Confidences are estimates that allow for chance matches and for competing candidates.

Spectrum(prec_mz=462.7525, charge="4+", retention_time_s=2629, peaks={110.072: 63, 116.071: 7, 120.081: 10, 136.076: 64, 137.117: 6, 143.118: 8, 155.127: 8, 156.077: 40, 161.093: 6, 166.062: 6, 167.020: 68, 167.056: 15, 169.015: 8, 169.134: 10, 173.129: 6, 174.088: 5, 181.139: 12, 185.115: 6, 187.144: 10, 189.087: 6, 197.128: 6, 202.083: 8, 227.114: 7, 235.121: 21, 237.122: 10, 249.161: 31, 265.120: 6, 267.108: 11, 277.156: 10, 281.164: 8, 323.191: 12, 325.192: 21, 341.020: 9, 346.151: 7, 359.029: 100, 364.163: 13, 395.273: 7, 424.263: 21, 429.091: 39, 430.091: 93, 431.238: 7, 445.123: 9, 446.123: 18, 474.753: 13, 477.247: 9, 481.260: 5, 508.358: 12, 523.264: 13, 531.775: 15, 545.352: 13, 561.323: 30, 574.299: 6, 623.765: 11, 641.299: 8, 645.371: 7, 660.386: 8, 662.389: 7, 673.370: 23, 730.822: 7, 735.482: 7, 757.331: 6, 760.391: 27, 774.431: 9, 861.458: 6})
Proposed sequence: IPHEPVINSSNVHVGSR[+6.0201] (confidence 99%)
Molecular formula: C73[13C]6H128N26O25
Theoretical neutral mass: 1846.9745 Da
Share of listed intensity explained: 27%
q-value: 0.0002
Species: Homo sapiens
Residues the ladder does not order: I1-E4, G15-S16
Fragment matches: 110.072 is imm(H); 181.139 is y1; 281.164 is y5^2+; 325.192 is y3; 346.151 is PHE-H2O internal; 364.163 is PHE internal; 424.263 is y4; 431.238 is y8^2+; 474.753 is y9^2+; 477.247 is b4; 523.264 is y10-NH3^2+; 531.775 is y10^2+; 561.323 is y5; 574.299 is b5; 645.371 is a6; 660.386 is y6; 673.370 is b6; 774.431 is y7; 861.458 is y8

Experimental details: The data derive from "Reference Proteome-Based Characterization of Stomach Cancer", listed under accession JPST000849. Sample source (organism): Homo sapiens. Experimental condition: strain: SNU-16; material: cells; health: stomach cancer; fraction: fraction 6. Cleavage enzyme: trypsin. Tandem mass spectra were obtained on Q Exactive by means of HCD fragmentation.